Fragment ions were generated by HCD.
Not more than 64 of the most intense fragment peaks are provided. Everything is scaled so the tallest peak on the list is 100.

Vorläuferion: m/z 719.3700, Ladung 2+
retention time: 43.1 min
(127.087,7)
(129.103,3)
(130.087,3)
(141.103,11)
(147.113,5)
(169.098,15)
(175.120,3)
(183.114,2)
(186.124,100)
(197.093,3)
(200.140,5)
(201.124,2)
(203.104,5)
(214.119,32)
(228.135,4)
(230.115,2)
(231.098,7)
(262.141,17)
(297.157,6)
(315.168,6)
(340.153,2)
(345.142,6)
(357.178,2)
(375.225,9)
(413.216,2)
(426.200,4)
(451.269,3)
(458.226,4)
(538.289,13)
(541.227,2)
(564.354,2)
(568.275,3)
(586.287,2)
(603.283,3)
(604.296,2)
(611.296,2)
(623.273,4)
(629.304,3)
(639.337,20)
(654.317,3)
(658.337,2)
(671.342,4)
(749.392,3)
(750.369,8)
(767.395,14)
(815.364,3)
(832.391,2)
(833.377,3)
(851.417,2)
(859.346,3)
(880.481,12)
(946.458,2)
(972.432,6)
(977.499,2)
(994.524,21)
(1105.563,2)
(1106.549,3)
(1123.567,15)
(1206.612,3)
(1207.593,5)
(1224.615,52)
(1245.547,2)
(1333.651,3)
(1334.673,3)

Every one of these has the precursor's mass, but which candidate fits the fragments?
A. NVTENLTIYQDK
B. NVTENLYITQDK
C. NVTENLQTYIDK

Answer: C
Ion matches (b and y): 10 for A, 10 for B and 13 for C.

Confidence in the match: fairly confident
Labelled peaks:
y1-H2O: 129.103
y1-NH3: 130.087
y1: 147.113
int. VT-H2O: 183.114
a2: 186.124
b2-NH3: 197.093
int. NL-CO: 200.140
int. VT: 201.124
int. TE-CO: 203.104
b2: 214.119
int. NL: 228.135
int. QT: 230.115
int. TE: 231.098
y2: 262.141
b3-H2O: 297.157
b3: 315.168
int. TEN: 345.142
int. ENL: 357.178
y3: 375.225
b4-H2O: 426.200
int. TENL: 458.226
y4: 538.289
b5-NH3: 541.227
y10-NH3^2: 604.296
y5: 639.337
b6-NH3: 654.317
b6: 671.342
y6-H2O: 749.392
y6-NH3: 750.369
y6: 767.395
y7: 880.481
y8-NH3: 977.499
y8: 994.524
y9-H2O: 1105.563
y9-NH3: 1106.549
y9: 1123.567
y10-H2O: 1206.612
y10-NH3: 1207.593
y10: 1224.615